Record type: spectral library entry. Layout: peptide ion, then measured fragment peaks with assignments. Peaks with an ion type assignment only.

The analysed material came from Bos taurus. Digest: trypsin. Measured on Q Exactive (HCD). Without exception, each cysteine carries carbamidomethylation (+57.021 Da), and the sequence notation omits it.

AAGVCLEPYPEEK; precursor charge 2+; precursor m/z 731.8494
143.082 91 b2
147.113 303 y1
200.103 349 b3
228.134 124 int(AGV)
271.176 456 a4
276.154 109 y2
299.172 179 b4
317.128 81 int(GVC)
403.165 186 int(CLE)
502.251 732 y4
573.764 145 y9-H2O²⁺
582.761 64 y9²⁺
616.265 66 int(PYPEE)
647.302 67 y5-H2O
701.326 141 b7
744.362 86 y6-H2O
762.367 999 y6
780.377 95 b8-H2O
873.400 258 y7-H2O
874.389 78 y7-NH3
891.405 270 y7
1004.485 351 y8
1164.524 641 y9
1320.622 87 y11
Probability correct: 99%

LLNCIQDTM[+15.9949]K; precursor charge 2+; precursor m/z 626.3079
147.113 705 y1
199.180 999 a2
227.175 432 b2
331.198 110 y3-CH4SO
341.222 110 b3
395.196 157 y3
510.226 171 y4
617.806 135 prec-NH3²⁺
638.284 360 y5
687.374 133 y6-CH4SO
751.368 393 y6
911.401 311 y7
961.443 403 y8-CH4SO
1008.423 152 y8-NH3
1025.436 607 y8
Probability correct: 99%

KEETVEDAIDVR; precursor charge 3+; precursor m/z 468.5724
175.120 597 y1
240.135 126 b2-H2O
257.161 141 y2-NH3
274.188 999 y2
389.211 589 y3
470.227 220 b4-H2O
488.234 136 b4
502.299 224 y4
569.295 100 b5-H2O
573.338 171 y5
587.305 278 b5
688.363 328 y6
831.381 216 b7
Probability correct: 99%